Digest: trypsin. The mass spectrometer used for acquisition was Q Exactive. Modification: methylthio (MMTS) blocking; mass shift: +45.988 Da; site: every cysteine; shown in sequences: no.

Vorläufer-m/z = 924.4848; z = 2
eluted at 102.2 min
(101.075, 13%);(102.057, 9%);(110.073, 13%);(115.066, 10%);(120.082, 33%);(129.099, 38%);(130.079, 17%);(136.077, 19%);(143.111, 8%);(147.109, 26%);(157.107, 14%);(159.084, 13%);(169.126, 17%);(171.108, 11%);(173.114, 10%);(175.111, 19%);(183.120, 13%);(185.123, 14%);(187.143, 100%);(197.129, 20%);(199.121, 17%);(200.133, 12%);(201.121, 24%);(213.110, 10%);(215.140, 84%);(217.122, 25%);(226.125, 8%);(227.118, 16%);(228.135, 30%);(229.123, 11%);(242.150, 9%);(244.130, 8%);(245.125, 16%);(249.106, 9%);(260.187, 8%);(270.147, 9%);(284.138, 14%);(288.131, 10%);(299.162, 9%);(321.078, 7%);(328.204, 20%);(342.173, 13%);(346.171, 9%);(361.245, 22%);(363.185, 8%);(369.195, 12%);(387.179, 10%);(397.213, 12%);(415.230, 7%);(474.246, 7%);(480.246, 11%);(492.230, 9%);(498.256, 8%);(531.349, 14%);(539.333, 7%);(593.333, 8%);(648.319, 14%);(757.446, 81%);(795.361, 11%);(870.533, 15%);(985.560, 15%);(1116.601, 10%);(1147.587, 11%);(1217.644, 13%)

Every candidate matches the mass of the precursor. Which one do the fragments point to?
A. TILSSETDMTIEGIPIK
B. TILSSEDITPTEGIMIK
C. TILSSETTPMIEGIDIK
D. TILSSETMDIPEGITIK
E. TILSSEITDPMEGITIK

Select D (TILSSETMDIPEGITIK). b and y ions matched in the spectrum: 4 for A, 2 for B, 3 for C, 8 for D and 4 for E.

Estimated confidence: 99%
Marked peaks: 187.143 = a2 | 197.129 = b2-H2O | 215.140 = b2 | 361.245 = y3 | 498.256 = internal PEGIT | 531.349 = y5 | 757.446 = y7 | 870.533 = y8 | 985.560 = y9 | 1116.601 = y10 | 1217.644 = y11
Probable co-eluting peptide: VPFTSGLGLDTIGVETDK/2 at m/z 924.98, with 363.185 = y3 | 492.230 = y4 | 648.319 = y6 | 1147.587 = y11